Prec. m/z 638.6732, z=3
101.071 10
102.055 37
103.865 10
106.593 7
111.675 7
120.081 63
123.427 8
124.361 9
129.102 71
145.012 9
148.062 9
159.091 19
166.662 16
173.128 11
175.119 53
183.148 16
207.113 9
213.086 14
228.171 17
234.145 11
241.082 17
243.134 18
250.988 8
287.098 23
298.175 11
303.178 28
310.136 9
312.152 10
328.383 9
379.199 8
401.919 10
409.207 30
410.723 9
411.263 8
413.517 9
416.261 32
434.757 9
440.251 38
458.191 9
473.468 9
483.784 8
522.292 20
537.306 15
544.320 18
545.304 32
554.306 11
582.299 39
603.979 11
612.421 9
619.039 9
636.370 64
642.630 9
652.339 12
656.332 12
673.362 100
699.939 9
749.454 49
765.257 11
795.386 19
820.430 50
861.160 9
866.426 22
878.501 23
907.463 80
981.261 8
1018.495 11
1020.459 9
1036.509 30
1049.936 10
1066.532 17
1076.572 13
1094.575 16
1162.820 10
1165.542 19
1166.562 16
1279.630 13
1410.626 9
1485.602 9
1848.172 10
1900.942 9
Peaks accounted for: 101.071 is imm(Q), 102.055 is imm(E), 120.081 is imm(F), 175.119 is y_1, 213.086 is int. PD, 228.171 is b_2, 243.134 is int. LE, 303.178 is y_2, 409.207 is int. VPDP, 410.723 is y_6 2+, 416.261 is y_3, 440.251 is b_4, 522.292 is int. PDPVL, 537.306 is b_5, 545.304 is y_4, 636.370 is b_6, 656.332 is y_5-NH3, 673.362 is y_5, 749.454 is b_7, 795.386 is y_13 2+, 820.430 is y_6, 878.501 is b_8, 907.463 is y_7, 1018.495 is y_8-H2O, 1036.509 is y_8, 1076.572 is b_10-H2O, 1094.575 is b_10, 1165.542 is y_9
Possible sequences:
  KVPDPVLEESFQQ(+0.98)LQR, probability 0.70
  KVPDPVLEESFQ(+0.98)QLQR, probability 0.30
Source protein: Periplakin (PPL, O60437)

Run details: The sample is from Homo sapiens. The enzyme used for digestion was trypsin. These are HCD spectra.